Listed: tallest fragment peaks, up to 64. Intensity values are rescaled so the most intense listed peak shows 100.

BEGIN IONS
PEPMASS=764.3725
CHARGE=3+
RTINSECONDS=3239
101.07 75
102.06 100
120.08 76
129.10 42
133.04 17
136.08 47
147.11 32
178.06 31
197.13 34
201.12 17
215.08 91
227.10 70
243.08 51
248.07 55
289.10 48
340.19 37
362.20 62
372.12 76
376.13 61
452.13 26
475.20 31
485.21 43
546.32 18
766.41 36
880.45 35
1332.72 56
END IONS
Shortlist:
  C(+39.99)VEISC(+57.02)QVPEILNGYAISQK [tentative]
Observed mass: 2290.096 Da
Peak identities: imm(Q) 101.07, imm(E) 102.06, y1-H2O 129.10, imm(C(cam)) 133.04, imm(Y) 136.08, y1 147.11, int(VP) 197.13, int(IS) 201.12, a2 215.08, int(PE) 227.10, b2 243.08, int(SC(+57.02)) 248.07, int(C(+57.02)Q) 289.10, int(PEI) 340.19, y3 362.20, b3 372.12, int(SC(+57.02)Q) 376.13, int(SC(+57.02)QV) 475.20, b4 485.21, y5 546.32, y7 766.41, y8 880.45, y12 1332.72

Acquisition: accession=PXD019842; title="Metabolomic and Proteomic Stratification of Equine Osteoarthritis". Sample organism: Equus caballus. Sample details: material: synovial fluid; extract: native (no depletion). The proteins had been digested by trypsin. MS/MS acquired on Q Exactive.